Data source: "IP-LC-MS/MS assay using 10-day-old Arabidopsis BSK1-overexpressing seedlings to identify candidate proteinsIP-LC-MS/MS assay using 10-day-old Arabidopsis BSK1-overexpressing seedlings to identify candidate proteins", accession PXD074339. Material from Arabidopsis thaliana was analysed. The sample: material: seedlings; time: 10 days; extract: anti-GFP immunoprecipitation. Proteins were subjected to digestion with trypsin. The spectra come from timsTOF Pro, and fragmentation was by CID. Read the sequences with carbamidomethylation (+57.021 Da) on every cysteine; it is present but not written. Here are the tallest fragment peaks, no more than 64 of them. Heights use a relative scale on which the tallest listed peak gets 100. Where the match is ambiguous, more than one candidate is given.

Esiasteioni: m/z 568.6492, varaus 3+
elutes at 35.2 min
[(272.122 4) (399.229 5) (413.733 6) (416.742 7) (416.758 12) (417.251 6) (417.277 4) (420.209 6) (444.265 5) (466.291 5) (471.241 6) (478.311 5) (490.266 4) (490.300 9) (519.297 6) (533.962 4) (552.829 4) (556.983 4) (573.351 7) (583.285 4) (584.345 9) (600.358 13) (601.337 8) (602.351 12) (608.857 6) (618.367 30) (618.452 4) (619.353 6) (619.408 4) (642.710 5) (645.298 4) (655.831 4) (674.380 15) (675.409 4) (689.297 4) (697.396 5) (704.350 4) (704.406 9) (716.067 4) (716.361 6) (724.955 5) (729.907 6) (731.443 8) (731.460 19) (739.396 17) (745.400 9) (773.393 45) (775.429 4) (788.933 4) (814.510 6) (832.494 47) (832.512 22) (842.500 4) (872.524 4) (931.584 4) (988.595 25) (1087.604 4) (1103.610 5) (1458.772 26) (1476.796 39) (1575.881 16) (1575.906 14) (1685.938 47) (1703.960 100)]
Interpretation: KVEMLDGVTIVRSEK
How sure: very strong, 98%
Competing matches: nothing close
Error: -1.8 ppm; Matched intensity: 59%; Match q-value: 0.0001
Assignments:
y4 519.297
y5 618.367
y6 731.443
y7 832.494
y7++ 416.742
y8 931.584
y8++ 466.291
y9 988.595
y10 1103.610
y11++ 608.857
y12++ 674.380
y13 1476.796
y14 1575.881
b5 601.337
b6 716.361
b7 773.393
y5-H2O 600.358
y13-H2O 1458.772
y13-H2O++ 729.907
b4-NH3 471.241
a5 573.351
a7 745.400
prec 1703.960